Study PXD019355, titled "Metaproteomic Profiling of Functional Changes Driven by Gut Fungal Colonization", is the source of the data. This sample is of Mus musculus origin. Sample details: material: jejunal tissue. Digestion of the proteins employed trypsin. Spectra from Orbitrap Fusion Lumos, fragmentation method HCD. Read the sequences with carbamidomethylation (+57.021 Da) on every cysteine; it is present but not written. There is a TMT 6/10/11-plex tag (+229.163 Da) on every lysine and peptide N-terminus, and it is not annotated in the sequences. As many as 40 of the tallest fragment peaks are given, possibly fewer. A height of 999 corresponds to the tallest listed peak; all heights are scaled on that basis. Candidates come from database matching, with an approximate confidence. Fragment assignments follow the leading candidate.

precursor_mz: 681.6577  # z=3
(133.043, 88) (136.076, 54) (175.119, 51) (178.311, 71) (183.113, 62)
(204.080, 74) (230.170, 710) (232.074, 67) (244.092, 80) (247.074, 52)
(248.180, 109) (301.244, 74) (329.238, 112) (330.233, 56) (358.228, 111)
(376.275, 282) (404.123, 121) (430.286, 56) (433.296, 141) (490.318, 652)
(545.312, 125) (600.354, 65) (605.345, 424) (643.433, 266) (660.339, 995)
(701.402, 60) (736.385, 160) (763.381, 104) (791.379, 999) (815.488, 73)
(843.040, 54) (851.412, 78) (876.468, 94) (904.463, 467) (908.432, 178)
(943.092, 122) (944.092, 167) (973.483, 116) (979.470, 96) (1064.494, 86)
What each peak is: 376.28 -> y1 | 433.30 -> y2 | 490.32 -> y3 | 605.35 -> y4 | 736.39 -> y5 | 851.41 -> y6 | 908.43 -> y7 | 979.47 -> y8 | 329.24 -> b1 | 430.29 -> b2 | 545.31 -> b3 | 660.34 -> b4 | 791.38 -> b5 | 904.46 -> b6 | 1064.49 -> b7 | 301.24 -> a1 | 763.38 -> a5 | 876.47 -> a6 | 204.08 -> int CA-CO | 232.07 -> int CA | 244.09 -> int AGD | 247.07 -> int DM | 404.12 -> int CAGD | 133.04 -> imm C(cam) | 230.17 -> tag ion
Putative peptide: VTDDMLCAGDMDGGK - very strong
Molecular formula: C77[13C]8H141N19[15N]2O30S3 | Monoisotopic mass: 2041.9524 Da | Mass error: -0.6 ppm | Matched intensity: 81% | Bonds covered: 14 of 14 | Neutral mass: 2041.951 Da